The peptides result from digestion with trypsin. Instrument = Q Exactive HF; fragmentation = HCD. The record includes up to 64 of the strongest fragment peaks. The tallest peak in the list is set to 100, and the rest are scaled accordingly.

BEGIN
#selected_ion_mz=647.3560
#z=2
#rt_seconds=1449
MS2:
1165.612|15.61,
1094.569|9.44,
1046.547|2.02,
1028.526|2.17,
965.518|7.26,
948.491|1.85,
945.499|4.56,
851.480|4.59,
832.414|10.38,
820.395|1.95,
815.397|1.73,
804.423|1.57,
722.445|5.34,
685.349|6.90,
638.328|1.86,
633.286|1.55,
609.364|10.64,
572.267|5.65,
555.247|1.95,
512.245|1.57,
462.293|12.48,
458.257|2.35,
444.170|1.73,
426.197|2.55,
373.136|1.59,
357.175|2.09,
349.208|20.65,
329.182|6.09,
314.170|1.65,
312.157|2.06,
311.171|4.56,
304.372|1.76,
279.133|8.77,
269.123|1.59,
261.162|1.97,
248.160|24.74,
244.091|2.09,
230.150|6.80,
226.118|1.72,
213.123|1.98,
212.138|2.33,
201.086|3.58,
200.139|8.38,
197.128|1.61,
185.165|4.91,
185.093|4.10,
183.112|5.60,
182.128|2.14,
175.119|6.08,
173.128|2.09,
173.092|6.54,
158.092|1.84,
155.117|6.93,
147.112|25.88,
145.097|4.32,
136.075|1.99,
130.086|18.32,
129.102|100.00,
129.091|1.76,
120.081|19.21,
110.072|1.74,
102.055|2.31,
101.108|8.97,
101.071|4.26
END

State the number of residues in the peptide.
11 residues long.

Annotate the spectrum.
101.108 a1, 102.055 imm. E, 120.081 imm. F, 129.102 y1-H2O, 130.086 y1-NH3, 147.112 y1, 173.092 int. AE-CO, 182.128 b2-H2O, 183.112 b2-NH3, 200.139 b2, 201.086 int. AE, 230.150 y2-H2O, 244.091 int. EN, 248.160 y2, 261.162 int. LF, 311.171 b3-H2O, 312.157 b3-NH3, 329.182 b3, 349.208 y3, 357.175 int. NEL, 373.136 int. ENE, 426.197 b4-NH3, 444.170 int. AENE, 462.293 y4, 555.247 b5-NH3, 572.267 b5, 609.364 y5, 685.349 b6, 722.445 y6, 804.423 a7, 815.397 b7-NH3, 832.414 b7, 851.480 y7, 945.499 b8, 948.491 y8-NH3, 965.518 y8, 1028.526 b9-H2O, 1046.547 b9, 1094.569 y9, 1165.612 y10

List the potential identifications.
KAENELFLTTK
Estimated probability: 99%
Could also be: none in contention

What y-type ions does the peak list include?
y1, y2, y3, y4, y5, y6, y7, y8, y9 and y10.